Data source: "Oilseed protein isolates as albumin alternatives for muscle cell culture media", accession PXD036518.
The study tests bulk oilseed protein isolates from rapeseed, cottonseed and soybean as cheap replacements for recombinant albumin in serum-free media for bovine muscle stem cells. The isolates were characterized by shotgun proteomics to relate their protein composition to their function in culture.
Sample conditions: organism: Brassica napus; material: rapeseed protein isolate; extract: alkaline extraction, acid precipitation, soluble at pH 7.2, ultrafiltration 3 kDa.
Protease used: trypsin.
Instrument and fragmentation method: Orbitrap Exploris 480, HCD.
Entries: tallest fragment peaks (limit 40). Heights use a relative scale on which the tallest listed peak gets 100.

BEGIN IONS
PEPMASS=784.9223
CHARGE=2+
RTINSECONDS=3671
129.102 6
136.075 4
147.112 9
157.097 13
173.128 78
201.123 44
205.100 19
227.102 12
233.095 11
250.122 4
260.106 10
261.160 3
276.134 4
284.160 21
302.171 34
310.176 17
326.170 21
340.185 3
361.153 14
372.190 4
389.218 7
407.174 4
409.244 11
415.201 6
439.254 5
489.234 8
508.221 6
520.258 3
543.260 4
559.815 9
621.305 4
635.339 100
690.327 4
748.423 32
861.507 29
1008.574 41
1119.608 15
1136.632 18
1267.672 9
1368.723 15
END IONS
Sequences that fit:
  TVTMQFLLPEVYK - 99%
Elemental formula: C74H117N15O20S; Calculated mass: 1567.8320 Da; Mass error: -1.2 ppm; Share of listed intensity explained: 96%; Neutral mass: 1567.830 Da
Peak annotations:
129.10: y1-H2O
136.08: imm Y
147.11: y1
173.13: a2
201.12: b2
205.10: internal TM-CO
227.10: internal PE
233.10: internal TM
260.11: internal MQ
261.16: internal FL
276.13: internal QF
284.16: b3-H2O
302.17: b3
310.18: y2
326.17: internal PEV
340.19: internal LPE
361.15: internal TMQ
389.22: internal QFL
407.17: internal MQF
409.24: y3
415.20: b4-H2O
439.25: internal LPEV
489.23: internal PEVY
508.22: internal TMQF
520.26: internal MQFL
543.26: b5-H2O
559.82: y9-H2O++
635.34: y5
690.33: b6-H2O
748.42: y6
861.51: y7
1008.57: y8
1119.61: y9-NH3
1136.63: y9
1267.67: y10
1368.72: y11